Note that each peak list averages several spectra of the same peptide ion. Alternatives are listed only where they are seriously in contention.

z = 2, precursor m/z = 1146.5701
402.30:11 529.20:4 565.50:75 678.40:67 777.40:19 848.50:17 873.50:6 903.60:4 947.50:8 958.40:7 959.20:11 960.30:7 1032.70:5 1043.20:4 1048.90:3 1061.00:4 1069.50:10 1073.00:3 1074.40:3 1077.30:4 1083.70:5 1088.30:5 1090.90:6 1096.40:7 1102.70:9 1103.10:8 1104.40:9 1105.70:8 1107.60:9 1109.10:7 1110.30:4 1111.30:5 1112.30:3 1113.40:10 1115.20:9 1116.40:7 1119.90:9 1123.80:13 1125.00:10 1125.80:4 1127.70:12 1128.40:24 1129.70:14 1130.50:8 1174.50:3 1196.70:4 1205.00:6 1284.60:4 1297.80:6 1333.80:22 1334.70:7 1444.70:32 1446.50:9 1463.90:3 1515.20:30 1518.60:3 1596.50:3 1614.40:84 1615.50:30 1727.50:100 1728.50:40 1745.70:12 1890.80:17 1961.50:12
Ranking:
- Q(pyro)GQYSPMAIEEQVAVIYAGVR (0.99)
Chemical formula: C102H158N26O32S
Explained intensity: 65%
Backbone bonds with an ion: 11 of 20
Protein match: ATP synthase F(1) complex subunit alpha, mitochondrial (Atp5f1a, P15999)
Organism: Rattus norvegicus
Residues the ladder does not order: G2-S5, P6-A8, E11-Q12, A18-R21
Fragment matches:
y4 402.30
b5-H2O 529.20
y5 565.50
y6 678.40
y7 777.40
y8 848.50
y16 2+ 873.50
y9 947.50
b9 959.20
b9 13C 960.30
b10 1088.30
y20 2+ 1090.90
y12 1333.80
y12 13C 1334.70
b13 1444.70
y13 1446.50
b15-H2O 1596.50
b15 1614.40
b15 13C 1615.50
b16 1727.50
b16 13C 1728.50
y16 1745.70
b17 1890.80

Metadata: The biological source of the sample is Rattus norvegicus. Which fragmentation method? CID. The fragment scans are low resolution (about ±0.5 m/z).